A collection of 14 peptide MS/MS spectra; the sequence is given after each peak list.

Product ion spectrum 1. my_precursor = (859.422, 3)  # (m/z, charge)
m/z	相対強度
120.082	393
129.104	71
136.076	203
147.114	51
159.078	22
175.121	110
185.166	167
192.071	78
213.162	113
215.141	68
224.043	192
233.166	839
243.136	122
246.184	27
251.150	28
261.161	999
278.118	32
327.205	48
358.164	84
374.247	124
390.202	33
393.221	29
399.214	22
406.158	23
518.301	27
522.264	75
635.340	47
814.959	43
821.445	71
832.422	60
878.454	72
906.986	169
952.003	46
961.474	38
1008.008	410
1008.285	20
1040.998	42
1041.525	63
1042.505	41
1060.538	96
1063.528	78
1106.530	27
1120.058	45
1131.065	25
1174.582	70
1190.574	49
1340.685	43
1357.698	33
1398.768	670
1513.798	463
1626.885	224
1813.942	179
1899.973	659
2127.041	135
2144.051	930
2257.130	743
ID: VLNSTGADAYNLGTGTGYSVLEM[+15.9949]VK (strong)
Monoisotopic mass: 2575.2476 Da
Backbone bonds with an ion: 11 of 24
Observed mass: 2575.244 Da
Fragment matches: 129.104: y1-18, 136.076: immonium Y, 147.114: y1, 185.166: a2, 213.162: b2, 246.184: y2, 327.205: b3, 393.221: y3, 522.264: y4, 635.340: y5, 821.445: y7, 1041.525: y9, 1106.530: b11, 1357.698: y13

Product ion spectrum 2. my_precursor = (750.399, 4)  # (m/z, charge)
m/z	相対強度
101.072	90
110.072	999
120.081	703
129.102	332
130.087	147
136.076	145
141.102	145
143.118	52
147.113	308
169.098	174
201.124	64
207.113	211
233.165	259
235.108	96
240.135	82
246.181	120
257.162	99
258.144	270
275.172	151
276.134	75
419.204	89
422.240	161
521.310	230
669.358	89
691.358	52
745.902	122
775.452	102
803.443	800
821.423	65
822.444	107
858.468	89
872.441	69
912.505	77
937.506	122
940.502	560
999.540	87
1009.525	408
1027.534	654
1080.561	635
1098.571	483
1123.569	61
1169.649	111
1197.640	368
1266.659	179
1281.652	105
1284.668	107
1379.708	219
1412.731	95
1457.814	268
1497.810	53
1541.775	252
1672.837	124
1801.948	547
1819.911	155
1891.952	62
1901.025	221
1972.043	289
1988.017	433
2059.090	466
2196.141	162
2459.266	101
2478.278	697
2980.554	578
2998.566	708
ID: RFDLSALHSAVSAGEPLNREVIDVFQK (very strong)
Monoisotopic mass: 2997.5672 Da
Backbone bonds with an ion: 14 of 26
Observed mass: 2997.567 Da
Fragment matches: 101.072: immonium Q, 110.072: immonium H, 120.081: immonium F, 129.102: y1-18, 130.087: y1-17, 147.113: y1, 201.124: internal LS, 257.162: y2-18, 258.144: y2-17, 275.172: y2, 276.134: internal FQ, 419.204: b3, 422.240: y3, 521.310: y4, 669.358: b13-18^2+, 745.902: precursor-18^4+, 775.452: a7, 803.443: b7, 822.444: y14^2+, 912.505: a8, 940.502: b8, 999.540: a9, 1009.525: b9-18, 1027.534: b9, 1080.561: b10-18, 1098.571: b10, 1169.649: a11, 1197.640: b11, 1266.659: b12-18, 1284.668: b12, 1412.731: b14, 1457.814: y12, 1541.775: b15, 1801.948: y16, 1901.025: y17, 1972.043: y18, 2059.090: y19, 2196.141: y20, 2478.278: b23, 2998.566: precursor

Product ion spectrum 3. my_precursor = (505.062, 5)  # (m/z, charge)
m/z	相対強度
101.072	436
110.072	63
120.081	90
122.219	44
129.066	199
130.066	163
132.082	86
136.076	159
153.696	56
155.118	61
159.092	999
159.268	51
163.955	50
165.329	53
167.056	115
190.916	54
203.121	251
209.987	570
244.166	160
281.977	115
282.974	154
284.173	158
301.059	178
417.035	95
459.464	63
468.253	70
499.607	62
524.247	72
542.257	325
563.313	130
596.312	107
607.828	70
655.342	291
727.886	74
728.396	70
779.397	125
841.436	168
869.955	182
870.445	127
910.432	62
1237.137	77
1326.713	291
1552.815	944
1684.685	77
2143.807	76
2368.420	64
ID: GAVRPDIEAFRELPEWIEEHK (strong)
Monoisotopic mass: 2520.2761 Da
Backbone bonds with an ion: 7 of 20
Observed mass: 2520.274 Da
Fragment matches: 101.072: a2, 110.072: immonium H, 120.081: immonium F, 129.066: b2, 159.092: immonium W, 284.173: y2, 468.253: internal VRPD, 524.247: y4-18, 542.257: y4, 596.312: b6, 655.342: y5, 727.886: b13^2+, 841.436: y6

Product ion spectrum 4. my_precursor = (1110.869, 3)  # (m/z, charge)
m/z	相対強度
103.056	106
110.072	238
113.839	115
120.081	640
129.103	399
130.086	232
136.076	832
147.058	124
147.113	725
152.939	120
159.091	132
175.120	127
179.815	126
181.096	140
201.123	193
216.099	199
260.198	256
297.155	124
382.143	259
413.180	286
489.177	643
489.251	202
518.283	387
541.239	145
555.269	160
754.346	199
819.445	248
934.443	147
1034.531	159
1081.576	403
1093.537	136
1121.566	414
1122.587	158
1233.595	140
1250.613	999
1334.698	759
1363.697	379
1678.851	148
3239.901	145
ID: GNADMPAQVENDPTIVSDLIESSQTSIEELK (strong)
Monoisotopic mass: 3329.5821 Da
Backbone bonds with an ion: 10 of 30
Observed mass: 3329.585 Da
Fragment matches: 129.103: y1-18, 130.086: y1-17, 147.113: y1, 201.123: internal SI, 216.099: internal SQ, 260.198: y2, 297.155: internal PAQ, 489.177: b5, 518.283: y4, 819.445: y7, 1034.531: y9, 1121.566: y10, 1233.595: y11-17, 1250.613: y11, 1363.697: y12, 1678.851: y15

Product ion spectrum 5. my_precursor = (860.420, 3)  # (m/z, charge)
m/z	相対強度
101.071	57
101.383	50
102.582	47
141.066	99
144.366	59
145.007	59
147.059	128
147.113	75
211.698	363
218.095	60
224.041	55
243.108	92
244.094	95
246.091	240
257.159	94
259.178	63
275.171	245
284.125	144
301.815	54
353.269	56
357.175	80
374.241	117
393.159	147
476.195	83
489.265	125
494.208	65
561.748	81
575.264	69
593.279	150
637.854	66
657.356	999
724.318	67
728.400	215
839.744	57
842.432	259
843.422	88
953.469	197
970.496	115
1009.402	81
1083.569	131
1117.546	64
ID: C[+71.0371]AFTVMTDSLLDQLQNAPADVQK (strong)
Observed mass: 2578.238 Da
Fragment matches: 101.071: immonium Q, 147.059: a1, 147.113: y1, 218.095: a2, 243.108: internal QN, 244.094: internal DQ, 246.091: b2, 257.159: y2-18, 275.171: y2, 284.125: internal PAD, 357.175: internal LDQ, 374.241: y3, 393.159: b3, 476.195: b4-18, 489.265: y4, 494.208: b4, 575.264: b5-18, 593.279: b5, 657.356: y6, 724.318: b6, 728.400: y7, 842.432: y8, 953.469: y9-17, 970.496: y9, 1009.402: b9-18, 1083.569: y10

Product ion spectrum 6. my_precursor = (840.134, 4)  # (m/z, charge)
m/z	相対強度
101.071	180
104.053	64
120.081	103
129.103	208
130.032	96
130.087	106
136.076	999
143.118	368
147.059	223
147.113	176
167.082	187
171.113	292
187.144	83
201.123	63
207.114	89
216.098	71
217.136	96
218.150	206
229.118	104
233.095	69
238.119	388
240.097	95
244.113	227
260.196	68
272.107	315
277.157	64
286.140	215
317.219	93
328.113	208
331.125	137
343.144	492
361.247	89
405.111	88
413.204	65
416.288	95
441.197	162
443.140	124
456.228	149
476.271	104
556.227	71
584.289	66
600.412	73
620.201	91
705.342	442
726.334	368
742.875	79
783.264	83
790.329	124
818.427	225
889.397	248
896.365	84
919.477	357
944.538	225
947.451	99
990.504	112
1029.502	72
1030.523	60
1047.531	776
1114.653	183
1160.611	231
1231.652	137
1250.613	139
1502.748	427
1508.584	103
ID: AVDPDDIYSQDC[+71.0371]DIYAPC[+71.0371]ALGATINDDTIK (strong)
Observed mass: 3356.507 Da
Fragment matches: 101.071: immonium Q, 129.103: y1-18, 130.087: y1-17, 136.076: immonium Y, 143.118: a2, 147.113: y1, 171.113: b2, 201.123: internal DI-28, 216.098: internal SQ, 229.118: internal DI, 244.113: internal PC[+71.0371]-28, 260.196: y2, 272.107: internal PC[+71.0371], 277.157: internal IY, 286.140: b3, 328.113: internal DPD, 331.125: internal SQD, 343.144: internal APC[+71.0371], 361.247: y3, 405.111: internal DC[+71.0371]D, 441.197: internal PDDI, 443.140: internal DPDD, 456.228: internal PC[+71.0371]AL, 476.271: y4, 584.289: internal PC[+71.0371]ALGA, 705.342: y6, 726.334: b7, 742.875: y14-18^2+, 818.427: y7, 889.397: b8, 919.477: y8, 990.504: y9, 1047.531: y10, 1160.611: y11, 1231.652: y12, 1502.748: y14, 1508.584: b13

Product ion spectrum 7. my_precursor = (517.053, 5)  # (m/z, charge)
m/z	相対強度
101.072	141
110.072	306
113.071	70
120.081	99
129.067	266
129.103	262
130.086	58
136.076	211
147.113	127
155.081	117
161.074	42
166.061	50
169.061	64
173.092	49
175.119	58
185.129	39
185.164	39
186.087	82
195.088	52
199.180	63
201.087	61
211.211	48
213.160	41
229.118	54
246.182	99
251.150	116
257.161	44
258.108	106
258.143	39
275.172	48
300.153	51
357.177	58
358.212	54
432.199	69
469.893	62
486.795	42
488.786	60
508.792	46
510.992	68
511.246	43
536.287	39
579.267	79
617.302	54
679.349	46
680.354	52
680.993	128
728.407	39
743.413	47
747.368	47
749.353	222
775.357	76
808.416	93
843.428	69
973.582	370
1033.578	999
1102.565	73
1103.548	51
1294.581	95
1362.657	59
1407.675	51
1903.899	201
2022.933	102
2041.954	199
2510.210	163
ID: AGAEVIHGPLNDIHTSGHGGQEEQK (strong)
Monoisotopic mass: 2580.2317 Da
Backbone bonds with an ion: 10 of 24
Observed mass: 2580.229 Da
Fragment matches: 101.072: a2, 110.072: immonium H, 129.067: b2, 129.103: y1-18, 130.086: y1-17, 147.113: y1, 257.161: y2-18, 258.108: internal GAE, 258.143: y2-17, 275.172: y2, 357.177: internal GAEV, 432.199: y12^3+, 469.893: y13^3+, 579.267: y11^2+, 680.993: y19^3+, 775.357: y7, 1294.581: y12, 1407.675: y13, 1903.899: y18, 2022.933: y19-18, 2510.210: y24

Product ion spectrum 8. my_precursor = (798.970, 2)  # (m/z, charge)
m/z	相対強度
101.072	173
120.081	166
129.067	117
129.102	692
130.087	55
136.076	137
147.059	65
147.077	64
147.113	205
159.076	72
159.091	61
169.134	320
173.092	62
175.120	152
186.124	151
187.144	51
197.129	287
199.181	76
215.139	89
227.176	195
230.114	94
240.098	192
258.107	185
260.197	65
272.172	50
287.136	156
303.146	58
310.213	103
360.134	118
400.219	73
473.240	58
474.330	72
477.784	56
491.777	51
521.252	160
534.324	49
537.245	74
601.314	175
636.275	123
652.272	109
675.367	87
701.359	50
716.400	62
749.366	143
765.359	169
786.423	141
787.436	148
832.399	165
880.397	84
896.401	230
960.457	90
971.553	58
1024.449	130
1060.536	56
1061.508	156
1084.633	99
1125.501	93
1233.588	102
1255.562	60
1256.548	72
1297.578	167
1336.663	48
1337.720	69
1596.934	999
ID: SAQLLIERPDLTIK (strong)
Monoisotopic mass: 1595.9247 Da
Backbone bonds with an ion: 8 of 13
Observed mass: 1595.925 Da
Fragment matches: 101.072: immonium Q, 129.102: y1-18, 130.087: y1-17, 147.113: y1, 159.076: b2, 260.197: y2, 287.136: b3, 400.219: b4, 474.330: y4, 971.553: y8, 1084.633: y9, 1596.934: precursor

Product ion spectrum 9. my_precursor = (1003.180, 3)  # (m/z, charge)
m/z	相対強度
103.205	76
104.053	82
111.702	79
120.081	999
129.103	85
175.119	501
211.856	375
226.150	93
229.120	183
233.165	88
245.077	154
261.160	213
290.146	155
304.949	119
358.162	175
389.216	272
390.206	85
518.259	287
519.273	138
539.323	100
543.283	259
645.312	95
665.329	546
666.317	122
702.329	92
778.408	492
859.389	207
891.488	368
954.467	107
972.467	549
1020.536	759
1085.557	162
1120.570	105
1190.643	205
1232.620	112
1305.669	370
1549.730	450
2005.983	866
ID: QMLDELELIFLLDEDGLEIIFEVDR (very strong)
Monoisotopic mass: 3006.5148 Da
Backbone bonds with an ion: 15 of 24
Observed mass: 3006.518 Da
Fragment matches: 104.053: immonium M, 120.081: immonium F, 175.119: y1, 229.120: internal LD, 233.165: internal IF-28, 245.077: internal DE, 261.160: internal IF, 290.146: y2, 358.162: internal LDE, 389.216: y3, 390.206: internal IFE, 518.259: y4, 665.329: y5, 778.408: y6, 859.389: b7, 891.488: y7, 954.467: b8-18, 972.467: b8, 1020.536: y8, 1085.557: b9, 1190.643: y10, 1232.620: b10, 1305.669: y11, 1549.730: y13

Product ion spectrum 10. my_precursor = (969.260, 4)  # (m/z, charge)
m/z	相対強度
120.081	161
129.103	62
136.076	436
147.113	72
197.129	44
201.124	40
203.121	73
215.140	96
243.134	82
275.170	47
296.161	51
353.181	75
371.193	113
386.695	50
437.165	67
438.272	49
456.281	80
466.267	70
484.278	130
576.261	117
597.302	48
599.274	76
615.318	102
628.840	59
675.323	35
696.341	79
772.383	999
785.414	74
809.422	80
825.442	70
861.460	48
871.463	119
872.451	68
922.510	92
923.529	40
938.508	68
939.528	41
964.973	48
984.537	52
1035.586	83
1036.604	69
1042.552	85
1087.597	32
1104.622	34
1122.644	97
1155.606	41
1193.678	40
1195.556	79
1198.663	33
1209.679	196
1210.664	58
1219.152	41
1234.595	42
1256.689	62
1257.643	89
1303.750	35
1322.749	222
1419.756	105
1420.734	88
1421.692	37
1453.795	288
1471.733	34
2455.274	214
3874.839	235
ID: SKGNEAVVSGLLTYPPLMAADILLYGTDLVPVGEDQK (strong)
Monoisotopic mass: 3873.0122 Da
Backbone bonds with an ion: 13 of 36
Observed mass: 3873.011 Da
Fragment matches: 129.103: y1-18, 136.076: immonium Y, 147.113: y1, 197.129: internal VP, 215.140: internal LT, 275.170: y2, 371.193: internal AADI, 386.695: y7^2+, 437.165: internal YGTD, 576.261: y5, 628.840: b13^2+, 675.323: y6, 772.383: y7, 785.414: b8, 871.463: y8, 872.451: b9, 984.537: y9, 1042.552: b11, 1219.152: b24-17^2+, 1256.689: b13, 1257.643: y12, 1419.756: b14, 2455.274: y23

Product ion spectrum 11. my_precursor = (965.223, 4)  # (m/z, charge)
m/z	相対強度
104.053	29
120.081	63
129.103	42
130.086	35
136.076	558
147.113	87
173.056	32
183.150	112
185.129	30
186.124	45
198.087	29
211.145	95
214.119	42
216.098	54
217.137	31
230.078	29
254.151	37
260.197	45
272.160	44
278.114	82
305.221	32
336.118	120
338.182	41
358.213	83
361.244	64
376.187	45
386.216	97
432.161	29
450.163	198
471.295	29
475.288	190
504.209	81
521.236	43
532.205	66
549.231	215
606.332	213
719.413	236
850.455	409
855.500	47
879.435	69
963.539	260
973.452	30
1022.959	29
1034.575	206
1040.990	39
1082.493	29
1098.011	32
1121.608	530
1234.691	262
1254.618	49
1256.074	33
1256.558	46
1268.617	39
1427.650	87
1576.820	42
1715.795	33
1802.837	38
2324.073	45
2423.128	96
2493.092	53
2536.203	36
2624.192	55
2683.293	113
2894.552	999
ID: DGYNVGGEQSGHLIFLDYNTTGDGLLSAIMLMNTLK (very strong)
Monoisotopic mass: 3856.8652 Da
Backbone bonds with an ion: 17 of 35
Observed mass: 3856.863 Da
Fragment matches: 104.053: immonium M, 120.081: immonium F, 129.103: y1-18, 130.086: y1-17, 136.076: immonium Y, 147.113: y1, 173.056: b2, 185.129: internal AI, 186.124: internal NV-28, 198.087: internal QS-18, 214.119: internal NV, 216.098: internal QS, 230.078: internal GDG, 254.151: internal LSA-18, 260.197: y2, 272.160: internal LSA, 278.114: internal YN, 336.118: b3, 358.213: internal IML, 361.244: y3, 376.187: internal FLD, 450.163: b4, 475.288: y4, 521.236: a5, 532.205: b5-17, 549.231: b5, 606.332: y5, 719.413: y6, 850.455: y7, 963.539: y8, 1034.575: y9, 1082.493: b20-17^2+, 1121.608: y10, 1234.691: y11, 1427.650: b14, 1802.837: b17, 2493.092: b24-18, 2624.192: b25

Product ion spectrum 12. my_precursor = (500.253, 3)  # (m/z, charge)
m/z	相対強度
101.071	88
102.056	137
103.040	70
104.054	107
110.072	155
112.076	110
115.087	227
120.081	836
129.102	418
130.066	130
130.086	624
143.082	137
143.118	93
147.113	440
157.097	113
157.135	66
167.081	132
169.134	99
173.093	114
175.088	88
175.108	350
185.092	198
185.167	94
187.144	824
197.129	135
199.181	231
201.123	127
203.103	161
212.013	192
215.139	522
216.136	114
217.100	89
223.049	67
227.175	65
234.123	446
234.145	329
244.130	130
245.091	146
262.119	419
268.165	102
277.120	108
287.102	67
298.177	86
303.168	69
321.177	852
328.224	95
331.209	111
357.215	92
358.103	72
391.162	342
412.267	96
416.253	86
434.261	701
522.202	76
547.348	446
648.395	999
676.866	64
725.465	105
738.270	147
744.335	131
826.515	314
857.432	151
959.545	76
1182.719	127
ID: NFEMDTLTLLSSK (very strong)
Monoisotopic mass: 1497.7385 Da
Backbone bonds with an ion: 10 of 12
Observed mass: 1497.737 Da
Fragment matches: 102.056: immonium E, 104.054: immonium M, 120.081: immonium F, 129.102: y1-18, 130.086: y1-17, 147.113: y1, 187.144: internal TL-28, 197.129: internal TL-18, 199.181: internal LL-28, 201.123: internal LS, 215.139: internal TL, 216.136: y2-18, 227.175: internal LL, 234.123: a2, 234.145: y2, 245.091: b2-17, 262.119: b2, 277.120: internal FE, 303.168: y3-18, 321.177: y3, 328.224: internal LTL, 391.162: b3, 416.253: y4-18, 434.261: y4, 522.202: b4, 547.348: y5, 648.395: y6, 738.270: b6, 959.545: y9-18

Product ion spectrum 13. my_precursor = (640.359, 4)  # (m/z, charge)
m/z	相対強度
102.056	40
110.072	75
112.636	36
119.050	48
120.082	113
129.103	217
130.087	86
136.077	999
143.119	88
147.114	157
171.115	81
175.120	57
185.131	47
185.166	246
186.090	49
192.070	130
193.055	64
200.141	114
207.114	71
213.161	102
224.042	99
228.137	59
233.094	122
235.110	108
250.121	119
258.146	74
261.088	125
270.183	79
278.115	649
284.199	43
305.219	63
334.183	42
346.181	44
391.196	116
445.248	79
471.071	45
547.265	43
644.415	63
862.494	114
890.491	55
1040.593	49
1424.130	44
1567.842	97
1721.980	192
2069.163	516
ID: YNLVSFIPRPFAITASHAALIEK (strong)
Monoisotopic mass: 2557.4057 Da
Backbone bonds with an ion: 5 of 22
Observed mass: 2557.407 Da
Fragment matches: 102.056: immonium E, 110.072: immonium H, 120.082: immonium F, 129.103: y1-18, 130.087: y1-17, 136.077: immonium Y, 147.114: y1, 185.131: internal AI, 185.166: internal LV-28, 200.141: internal NL-28, 207.114: internal SF-28, 213.161: internal LV, 228.137: internal NL, 235.110: internal SF, 250.121: a2, 258.146: y2-18, 261.088: b2-17, 278.115: b2, 391.196: b3, 445.248: internal SFIP, 1721.980: y16, 2069.163: y19

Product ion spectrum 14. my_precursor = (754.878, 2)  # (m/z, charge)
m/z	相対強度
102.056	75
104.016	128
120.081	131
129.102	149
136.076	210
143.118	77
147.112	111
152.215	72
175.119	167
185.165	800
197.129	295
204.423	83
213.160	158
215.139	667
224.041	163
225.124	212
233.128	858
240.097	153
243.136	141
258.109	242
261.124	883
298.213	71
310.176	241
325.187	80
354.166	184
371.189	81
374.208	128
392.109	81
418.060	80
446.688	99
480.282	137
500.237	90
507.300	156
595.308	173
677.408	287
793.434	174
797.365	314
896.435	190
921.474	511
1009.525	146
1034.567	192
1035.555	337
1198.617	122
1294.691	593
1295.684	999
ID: ELEQLVSDDGIYK (very strong)
Monoisotopic mass: 1507.7406 Da
Backbone bonds with an ion: 8 of 12
Observed mass: 1507.741 Da
Fragment matches: 102.056: a1, 129.102: y1-18, 136.076: immonium Y, 147.112: y1, 215.139: a2, 225.124: b2-18, 243.136: b2, 310.176: y2, 354.166: b3-18, 371.189: internal LEQ, 480.282: y4, 500.237: b4, 595.308: y5, 797.365: y7, 896.435: y8, 1009.525: y9

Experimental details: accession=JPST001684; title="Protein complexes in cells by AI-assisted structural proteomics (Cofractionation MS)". The analysed material came from Bacillus subtilis subsp. subtilis str. 168. Protein digestion was performed with trypsin. Data acquired on Q Exactive.